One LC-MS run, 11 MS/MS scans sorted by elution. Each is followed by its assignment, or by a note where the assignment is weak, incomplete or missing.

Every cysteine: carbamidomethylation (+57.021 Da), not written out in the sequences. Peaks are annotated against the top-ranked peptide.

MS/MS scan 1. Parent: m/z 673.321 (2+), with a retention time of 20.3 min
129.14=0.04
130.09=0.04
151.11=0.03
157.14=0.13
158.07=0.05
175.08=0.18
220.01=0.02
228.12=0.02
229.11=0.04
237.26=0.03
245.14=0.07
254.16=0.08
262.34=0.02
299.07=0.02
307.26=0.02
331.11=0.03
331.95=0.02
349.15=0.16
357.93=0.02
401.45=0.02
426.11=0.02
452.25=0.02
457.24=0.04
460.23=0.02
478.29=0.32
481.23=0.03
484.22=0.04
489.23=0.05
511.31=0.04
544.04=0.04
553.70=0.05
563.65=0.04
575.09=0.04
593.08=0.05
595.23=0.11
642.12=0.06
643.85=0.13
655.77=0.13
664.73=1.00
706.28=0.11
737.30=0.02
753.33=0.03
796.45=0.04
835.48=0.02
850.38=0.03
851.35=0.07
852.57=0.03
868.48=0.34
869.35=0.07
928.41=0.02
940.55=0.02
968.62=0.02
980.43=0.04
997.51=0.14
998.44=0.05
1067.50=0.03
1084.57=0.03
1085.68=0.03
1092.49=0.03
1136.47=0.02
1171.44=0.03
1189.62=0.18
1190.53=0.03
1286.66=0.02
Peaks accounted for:
175.08 y1 +R
349.15 y3 +SS
478.29 y4 +E
706.28 y6 +LD
835.48 y7 +E
1092.49 y9 +QE
1189.62 y10 +P
595.23 y10++
254.16 b2 +RP
511.31 b4 +QE
753.33 b6 +EL
868.48 b7 +D
997.51 b8 +E
1084.57 b9 +S
157.14 y1-H2O
245.14 y2-NH3
331.11 y3-H2O
460.23 y4-H2O
237.26 b2-NH3
850.38 b7-H2O
851.35 b7-NH3
980.43 b8-NH3
1067.50 b9-NH3
129.14 a1
664.73 precursor-H2O++
869.35 b7 M+1
998.44 b8 M+1
1085.68 b9 M+1
1190.53 y10 M+1
Assignment: RPQEELDESSR
Probability: 99%

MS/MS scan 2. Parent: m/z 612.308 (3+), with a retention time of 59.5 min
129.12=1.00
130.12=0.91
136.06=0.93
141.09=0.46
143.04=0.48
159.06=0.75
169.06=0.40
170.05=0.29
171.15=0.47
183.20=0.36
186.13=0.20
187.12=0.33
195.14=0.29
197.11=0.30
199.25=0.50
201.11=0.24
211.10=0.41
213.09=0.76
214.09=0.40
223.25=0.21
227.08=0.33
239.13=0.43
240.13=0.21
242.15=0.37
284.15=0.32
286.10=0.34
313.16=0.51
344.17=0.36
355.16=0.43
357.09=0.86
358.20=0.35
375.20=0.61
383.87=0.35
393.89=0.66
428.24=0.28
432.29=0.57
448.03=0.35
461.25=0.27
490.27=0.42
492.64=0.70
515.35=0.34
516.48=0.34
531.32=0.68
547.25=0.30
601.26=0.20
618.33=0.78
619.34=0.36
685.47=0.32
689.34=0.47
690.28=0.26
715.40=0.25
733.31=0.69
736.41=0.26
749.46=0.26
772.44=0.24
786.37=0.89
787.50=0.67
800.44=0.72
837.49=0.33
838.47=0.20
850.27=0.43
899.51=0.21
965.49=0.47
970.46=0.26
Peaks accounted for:
375.20 y3 +SLR
490.27 y4 +D
618.33 y5 +Q
689.34 y6 +A
786.37 y7 +P
227.08 b2 +LL
383.87 b6++
837.49 b7 +A
601.26 y5-NH3
199.25 a2
159.06 immonium W
619.34 y5 M+1
690.28 y6 M+1
838.47 b7 M+1
Assignment: LLTHWDAPDPAQDSLR
Probability: 99%

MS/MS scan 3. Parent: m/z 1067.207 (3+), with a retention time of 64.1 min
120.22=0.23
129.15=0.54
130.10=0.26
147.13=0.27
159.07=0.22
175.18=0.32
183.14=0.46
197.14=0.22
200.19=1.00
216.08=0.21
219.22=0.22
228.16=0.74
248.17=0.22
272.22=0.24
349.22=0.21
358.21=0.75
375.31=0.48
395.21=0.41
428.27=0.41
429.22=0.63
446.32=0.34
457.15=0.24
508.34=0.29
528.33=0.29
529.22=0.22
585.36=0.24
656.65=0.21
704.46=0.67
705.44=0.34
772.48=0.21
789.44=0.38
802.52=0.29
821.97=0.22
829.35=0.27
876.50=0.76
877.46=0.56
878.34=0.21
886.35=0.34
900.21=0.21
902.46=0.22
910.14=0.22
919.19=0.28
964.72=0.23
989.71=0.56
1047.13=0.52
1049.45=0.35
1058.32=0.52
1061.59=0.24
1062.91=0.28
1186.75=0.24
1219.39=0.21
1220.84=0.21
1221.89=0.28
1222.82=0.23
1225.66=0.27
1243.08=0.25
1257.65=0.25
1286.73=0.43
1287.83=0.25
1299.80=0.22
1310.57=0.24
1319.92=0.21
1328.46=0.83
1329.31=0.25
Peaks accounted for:
147.13 y1 +K
248.17 y2 +T
395.21 y3 +F
508.34 y4 +I
704.46 y6 +PV
989.71 y18++
1047.13 y19++ +D
1243.08 y22++ +NYD
1299.80 y23++ +L
1328.46 y24++ +G
919.19 y25+++ +V
228.16 b2 +QV
375.31 b3 +F
446.32 b4 +A
129.15 y1-H2O
428.27 b4-H2O
429.22 b4-NH3
528.33 b5-NH3
585.36 b6-NH3
821.97 b15-H2O++
200.19 a2
358.21 b3-NH3 or b7++
829.35 y22+++ or b8
1061.59 precursor-H2O+++
120.22 immonium F
705.44 y6 M+1
Assignment: QVFAVGLNYDDHATESGLSKPEHPVIFTK
Probability: 99%

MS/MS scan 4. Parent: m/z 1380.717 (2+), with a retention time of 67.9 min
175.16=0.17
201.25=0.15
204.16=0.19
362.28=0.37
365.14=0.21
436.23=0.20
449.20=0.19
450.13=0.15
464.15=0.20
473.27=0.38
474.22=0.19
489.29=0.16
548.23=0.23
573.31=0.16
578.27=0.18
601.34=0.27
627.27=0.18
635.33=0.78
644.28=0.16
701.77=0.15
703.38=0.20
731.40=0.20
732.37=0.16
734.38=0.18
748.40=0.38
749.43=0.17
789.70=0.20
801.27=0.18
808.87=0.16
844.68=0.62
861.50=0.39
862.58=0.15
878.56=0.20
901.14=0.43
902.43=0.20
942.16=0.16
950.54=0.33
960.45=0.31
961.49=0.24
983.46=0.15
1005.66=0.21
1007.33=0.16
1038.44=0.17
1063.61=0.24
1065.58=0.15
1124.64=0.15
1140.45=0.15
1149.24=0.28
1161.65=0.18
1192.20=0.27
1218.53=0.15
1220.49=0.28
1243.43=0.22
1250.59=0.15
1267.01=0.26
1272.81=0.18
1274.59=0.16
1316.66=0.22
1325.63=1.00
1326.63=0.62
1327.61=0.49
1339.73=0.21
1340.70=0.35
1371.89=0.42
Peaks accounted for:
204.16 y2 +GK
362.28 y4 +SA
578.27 y6 +SE
635.33 y7 +G
748.40 y8 +I
861.50 y9 +L
960.45 y10 +V
1272.81 y14
1149.24 y25++
365.14 b3 +INH
464.15 b4 +V
601.34 b5 +H
1161.65 b12
1274.59 b13 +I
808.87 b17++
844.68 b18++ +A
901.14 b19++ +L
950.54 b20++ +V
1063.61 b22++ +LI
473.27 y5-H2O
436.23 a4
573.31 a5
902.43 a9
731.40 a7 or y8-NH3
1371.89 precursor-H2O++
749.43 y8 M+1
862.58 y9 M+1
961.49 y10 M+1
Assignment: INHVHTGGNSSGIVDGAALVLIGSESAGK
Probability: 99%

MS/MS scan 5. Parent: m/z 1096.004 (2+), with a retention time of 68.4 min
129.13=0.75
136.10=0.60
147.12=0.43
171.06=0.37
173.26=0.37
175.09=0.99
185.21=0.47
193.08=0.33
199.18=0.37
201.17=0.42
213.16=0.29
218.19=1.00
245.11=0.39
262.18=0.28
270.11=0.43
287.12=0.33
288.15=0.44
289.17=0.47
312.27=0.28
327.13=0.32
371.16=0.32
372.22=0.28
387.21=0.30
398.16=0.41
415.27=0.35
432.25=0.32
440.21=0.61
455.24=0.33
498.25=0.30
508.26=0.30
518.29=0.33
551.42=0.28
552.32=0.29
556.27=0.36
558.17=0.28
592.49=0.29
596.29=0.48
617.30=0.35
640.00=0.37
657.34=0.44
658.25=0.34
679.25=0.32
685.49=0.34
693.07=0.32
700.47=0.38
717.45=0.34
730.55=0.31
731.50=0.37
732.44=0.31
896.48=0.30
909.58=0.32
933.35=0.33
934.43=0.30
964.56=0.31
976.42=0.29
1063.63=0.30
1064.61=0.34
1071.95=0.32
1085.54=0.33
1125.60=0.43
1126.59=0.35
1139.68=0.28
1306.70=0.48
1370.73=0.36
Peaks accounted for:
175.09 y1 +R
432.25 y4 +AAD
288.15 b2 +[Acetyl]-MN
270.11 b2-H2O
455.24 b4-NH3
Assignment: [Acetyl]-MNALGAM[Oxidation]VDLDDGDGLLAADR
Probability: 60%

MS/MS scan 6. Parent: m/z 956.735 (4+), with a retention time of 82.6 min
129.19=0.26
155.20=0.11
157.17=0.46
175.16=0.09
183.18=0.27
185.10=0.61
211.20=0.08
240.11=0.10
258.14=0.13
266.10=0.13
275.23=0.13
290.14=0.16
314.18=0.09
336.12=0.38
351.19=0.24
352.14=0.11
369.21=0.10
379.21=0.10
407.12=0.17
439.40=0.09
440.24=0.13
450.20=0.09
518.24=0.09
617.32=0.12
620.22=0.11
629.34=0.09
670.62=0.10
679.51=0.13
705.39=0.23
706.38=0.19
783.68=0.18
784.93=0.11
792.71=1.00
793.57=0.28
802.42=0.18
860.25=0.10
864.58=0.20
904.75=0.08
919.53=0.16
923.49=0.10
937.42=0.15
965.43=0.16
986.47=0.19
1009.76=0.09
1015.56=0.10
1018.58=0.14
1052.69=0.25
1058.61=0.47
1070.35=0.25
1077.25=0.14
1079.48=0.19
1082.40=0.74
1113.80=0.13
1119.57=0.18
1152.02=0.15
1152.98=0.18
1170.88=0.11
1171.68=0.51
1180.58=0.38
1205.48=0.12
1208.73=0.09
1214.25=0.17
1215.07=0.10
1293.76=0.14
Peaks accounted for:
275.23 y2 +KK
240.11 y4++ +GF
705.39 y6 +PE
919.53 y8 +TL
1018.58 y9 +V
1119.57 y10 +T
679.51 y12++ +TH
792.71 y14++ +PE
923.49 y16++ +FD
1070.35 y19++ +PPV
1205.48 y21++ +RN
937.42 y25+++
986.47 y26+++ +F
1058.61 y28+++ +ES
1152.02 y31+++ +PIA
1214.25 y33+++ +EG
185.10 b2 +LA
314.18 b3 +E
1015.56 b10
258.14 y2-NH3
450.20 b5-H2O
157.17 a2
440.24 a5
Assignment: LAEGPIAESFVEGDRNPPVFDPETHTVTLPEGFKK
Probability: 99%

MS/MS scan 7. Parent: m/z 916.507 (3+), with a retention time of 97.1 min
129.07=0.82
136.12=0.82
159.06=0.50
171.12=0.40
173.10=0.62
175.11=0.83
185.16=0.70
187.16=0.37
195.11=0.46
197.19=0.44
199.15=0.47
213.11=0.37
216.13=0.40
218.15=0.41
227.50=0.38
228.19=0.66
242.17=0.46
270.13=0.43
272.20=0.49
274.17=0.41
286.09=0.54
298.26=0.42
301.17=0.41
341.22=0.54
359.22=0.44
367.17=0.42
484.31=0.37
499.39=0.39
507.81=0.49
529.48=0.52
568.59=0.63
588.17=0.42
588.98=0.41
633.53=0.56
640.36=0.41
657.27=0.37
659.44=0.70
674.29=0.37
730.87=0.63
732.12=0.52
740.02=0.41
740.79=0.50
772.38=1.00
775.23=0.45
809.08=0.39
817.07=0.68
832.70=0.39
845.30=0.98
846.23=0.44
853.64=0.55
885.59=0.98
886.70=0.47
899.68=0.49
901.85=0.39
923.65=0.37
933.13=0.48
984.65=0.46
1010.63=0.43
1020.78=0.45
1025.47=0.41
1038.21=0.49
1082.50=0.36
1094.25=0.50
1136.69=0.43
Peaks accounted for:
175.11 y1 +R
272.20 y2 +P
359.22 y3 +S
588.17 y6 +TGA
659.44 y7 +A
772.38 y8 +I
885.59 y9 +L
984.65 y10 +V
242.17 b2 +IK
341.22 b3 +V
499.39 b5 +TG
1136.69 b11
740.02 b14++ +QLT
886.70 y9 M+1
Assignment: IKVTGHDGTVQQLTADVVLIATGASPR
Probability: 99%

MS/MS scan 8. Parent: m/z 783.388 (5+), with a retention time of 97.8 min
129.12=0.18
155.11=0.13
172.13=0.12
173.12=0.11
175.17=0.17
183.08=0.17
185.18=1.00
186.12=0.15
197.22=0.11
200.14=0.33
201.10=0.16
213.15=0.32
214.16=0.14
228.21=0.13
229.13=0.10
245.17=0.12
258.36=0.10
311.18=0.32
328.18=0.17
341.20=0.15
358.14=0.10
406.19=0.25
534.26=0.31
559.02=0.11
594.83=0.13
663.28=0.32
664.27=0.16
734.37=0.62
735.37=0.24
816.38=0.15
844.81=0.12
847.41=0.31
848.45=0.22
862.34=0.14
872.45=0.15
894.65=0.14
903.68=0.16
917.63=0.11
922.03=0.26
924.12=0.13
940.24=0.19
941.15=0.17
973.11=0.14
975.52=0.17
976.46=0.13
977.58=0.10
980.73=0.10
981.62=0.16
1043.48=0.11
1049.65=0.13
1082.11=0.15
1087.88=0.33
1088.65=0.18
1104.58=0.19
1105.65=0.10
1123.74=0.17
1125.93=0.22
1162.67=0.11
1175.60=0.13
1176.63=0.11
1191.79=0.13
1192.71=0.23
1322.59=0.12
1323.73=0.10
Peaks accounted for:
175.17 y1 +R
406.19 y4 +GSS
534.26 y5 +Q
663.28 y6 +E
734.37 y7 +A
847.41 y8 +L
975.52 y9 +Q
1104.58 y10 +E
1175.60 y11 +A
1322.59 y12 +F
1123.74 y20++
894.65 y24+++
1087.88 y29+++
213.15 b2 +IV
341.20 b3 +Q
185.18 a2
664.27 y6 M+1
735.37 y7 M+1
976.46 y9 M+1
1105.65 y10 M+1
1176.63 y11 M+1
1323.73 y12 M+1
Assignment: IVQAQIDEVVHNAIHGLDHDEEKFAEQLAEQGSSR
Probability: 99%

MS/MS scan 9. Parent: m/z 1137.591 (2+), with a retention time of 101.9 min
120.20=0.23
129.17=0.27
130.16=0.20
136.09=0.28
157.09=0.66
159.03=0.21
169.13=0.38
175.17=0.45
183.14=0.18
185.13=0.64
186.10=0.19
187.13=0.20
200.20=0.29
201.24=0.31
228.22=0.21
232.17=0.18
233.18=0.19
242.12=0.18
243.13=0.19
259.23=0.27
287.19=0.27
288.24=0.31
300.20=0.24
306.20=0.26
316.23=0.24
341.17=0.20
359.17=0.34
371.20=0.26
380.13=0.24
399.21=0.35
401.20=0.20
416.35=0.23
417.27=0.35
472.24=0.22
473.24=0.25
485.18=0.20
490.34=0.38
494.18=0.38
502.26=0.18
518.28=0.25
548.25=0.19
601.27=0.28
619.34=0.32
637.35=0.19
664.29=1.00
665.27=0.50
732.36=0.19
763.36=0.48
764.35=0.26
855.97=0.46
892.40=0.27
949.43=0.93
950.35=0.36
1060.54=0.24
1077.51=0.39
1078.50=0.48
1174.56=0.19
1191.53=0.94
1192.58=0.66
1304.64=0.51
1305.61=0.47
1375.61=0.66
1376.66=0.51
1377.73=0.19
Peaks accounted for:
175.17 y1 +R
892.40 y7
949.43 y8 +G
1078.50 y9 +E
1191.53 y10 +L
855.97 y15++
732.36 b7
157.09 y1-H2O
502.26 y4-NH3
1060.54 y9-H2O
1174.56 y10-NH3
120.20 immonium F
136.09 immonium Y
950.35 y8 M+1
1192.58 y10 M+1
Assignment: GYFPVPALTHLEGPYLNMVR
Probability: 90%

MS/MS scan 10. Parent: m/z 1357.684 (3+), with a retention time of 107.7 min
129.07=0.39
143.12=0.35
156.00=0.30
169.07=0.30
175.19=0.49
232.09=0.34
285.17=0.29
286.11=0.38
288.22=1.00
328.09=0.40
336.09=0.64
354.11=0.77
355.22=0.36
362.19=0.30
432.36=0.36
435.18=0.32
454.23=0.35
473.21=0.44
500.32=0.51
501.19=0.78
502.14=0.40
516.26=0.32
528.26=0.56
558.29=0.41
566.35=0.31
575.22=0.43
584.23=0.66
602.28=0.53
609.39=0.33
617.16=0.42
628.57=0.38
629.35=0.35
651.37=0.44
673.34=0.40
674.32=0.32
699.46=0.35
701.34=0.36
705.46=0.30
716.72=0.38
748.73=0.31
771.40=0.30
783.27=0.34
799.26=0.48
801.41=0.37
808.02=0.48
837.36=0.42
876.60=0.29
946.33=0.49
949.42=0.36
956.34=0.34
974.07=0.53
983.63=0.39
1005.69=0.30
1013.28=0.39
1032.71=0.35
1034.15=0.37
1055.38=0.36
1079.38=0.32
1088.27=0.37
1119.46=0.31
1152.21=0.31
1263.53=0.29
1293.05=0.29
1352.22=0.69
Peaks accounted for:
175.19 y1 +R
288.22 y2 +L
500.32 y4 +PD
629.35 y5 +E
983.63 y9
1032.71 y19++
354.11 b3 +TDH
501.19 b4 +F
602.28 b5 +T
673.34 b6 +A
584.23 b5-H2O
Assignment: TDHFTAYEEPELNLYALHDTVGTPFLLLAGLEPDLR
Probability: 90%

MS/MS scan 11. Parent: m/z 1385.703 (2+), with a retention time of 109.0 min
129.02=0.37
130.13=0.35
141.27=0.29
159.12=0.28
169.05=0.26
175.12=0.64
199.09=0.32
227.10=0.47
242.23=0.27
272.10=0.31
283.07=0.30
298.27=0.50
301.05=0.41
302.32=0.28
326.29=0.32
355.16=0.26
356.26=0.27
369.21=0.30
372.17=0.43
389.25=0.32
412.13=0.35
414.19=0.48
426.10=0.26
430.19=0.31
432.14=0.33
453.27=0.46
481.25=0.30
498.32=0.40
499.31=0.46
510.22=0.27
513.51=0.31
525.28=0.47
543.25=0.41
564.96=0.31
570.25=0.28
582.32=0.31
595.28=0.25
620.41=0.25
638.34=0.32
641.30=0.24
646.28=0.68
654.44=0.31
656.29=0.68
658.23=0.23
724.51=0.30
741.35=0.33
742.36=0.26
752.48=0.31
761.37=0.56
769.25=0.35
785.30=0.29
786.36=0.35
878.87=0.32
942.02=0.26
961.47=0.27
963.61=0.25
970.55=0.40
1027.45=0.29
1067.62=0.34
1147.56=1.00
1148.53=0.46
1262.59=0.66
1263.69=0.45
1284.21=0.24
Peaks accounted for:
175.12 y1 +R
389.25 y3 +TL
646.28 y5 +EQ
761.37 y6 +D
961.47 y8 +TV
1147.56 y10 +GE
1262.59 y11 +D
227.10 b2 +LL
356.26 b3 +E
656.29 b6 +DGQ
769.25 b7 +I
1027.45 b9 +EE
453.27 b4-H2O
510.22 b5-H2O
638.34 b6-H2O
199.09 a2
741.35 a7
1148.53 y10 M+1
1263.69 y11 M+1
Assignment: LLEDGQIEELAALIDGETVDEQTLR
Probability: 99%

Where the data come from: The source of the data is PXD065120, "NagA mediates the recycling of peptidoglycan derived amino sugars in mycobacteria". Origin (species): Mycolicibacterium smegmatis. Conditions of this sample: material: whole cells; medium: Middlebrook 7H9; time: mid-exponential phase (OD600 0.8); genotype: nagA deletion mutant. For digestion, trypsin was used. Run on Orbitrap Fusion. Expect fragment mass errors of up to 0.5 m/z.